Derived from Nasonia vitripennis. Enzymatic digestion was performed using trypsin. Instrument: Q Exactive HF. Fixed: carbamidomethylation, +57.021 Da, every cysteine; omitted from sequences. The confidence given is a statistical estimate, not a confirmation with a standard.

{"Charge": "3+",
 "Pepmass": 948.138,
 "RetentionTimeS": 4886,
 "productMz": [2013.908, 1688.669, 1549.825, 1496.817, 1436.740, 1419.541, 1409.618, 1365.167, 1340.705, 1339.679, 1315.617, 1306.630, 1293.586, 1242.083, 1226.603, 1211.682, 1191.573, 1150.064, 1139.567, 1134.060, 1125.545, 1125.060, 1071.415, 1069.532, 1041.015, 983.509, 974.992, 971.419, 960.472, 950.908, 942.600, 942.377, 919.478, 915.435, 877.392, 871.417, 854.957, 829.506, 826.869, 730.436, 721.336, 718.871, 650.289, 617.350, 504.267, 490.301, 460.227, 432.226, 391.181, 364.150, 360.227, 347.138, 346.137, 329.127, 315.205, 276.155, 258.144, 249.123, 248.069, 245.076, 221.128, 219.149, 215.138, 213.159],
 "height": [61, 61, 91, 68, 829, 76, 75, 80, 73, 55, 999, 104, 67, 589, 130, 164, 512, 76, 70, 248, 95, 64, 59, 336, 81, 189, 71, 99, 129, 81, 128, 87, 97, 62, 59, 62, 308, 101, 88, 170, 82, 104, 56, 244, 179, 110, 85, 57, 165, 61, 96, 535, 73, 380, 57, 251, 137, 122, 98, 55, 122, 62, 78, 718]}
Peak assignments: b2 (213.159), internal FT-CO (221.128), internal DE (245.076), internal FT (249.123), y2-H2O (258.144), y2 (276.155), internal FTD-H2O (346.137), b3 (360.227), internal FTD (364.150), y3 (391.181), y4 (504.267), y5 (617.350), y6 (730.436), y7 (829.506), y15(2+) (854.957), b8 (877.392), y16(2+) (919.478), y8 (942.600), b17(2+) (950.908), y17-NH3(2+) (974.992), y17(2+) (983.509), y18(2+) (1041.015), y19(2+) (1069.532), y20-H2O(2+) (1125.060), y20-NH3(2+) (1125.545), y20(2+) (1134.060), y21(2+) (1191.573), y11 (1211.682), b22(2+) (1226.603), y22(2+) (1242.083), y23-H2O(2+) (1306.630), y23(2+) (1315.617), y12 (1340.705), y24(2+) (1365.167), y13 (1496.817), b18 (2013.908)
Assignment: IVFTDEGDQEPDREPGDIVILLDEK
Probability: 99%
Modifications: none | Elemental formula: C124H196N30O46 | Matched intensity: 66% | Cleavages seen: 20 of 24 | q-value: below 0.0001 | Residues whose order the peaks leave open: P11-D12, P15-D17, E24-K25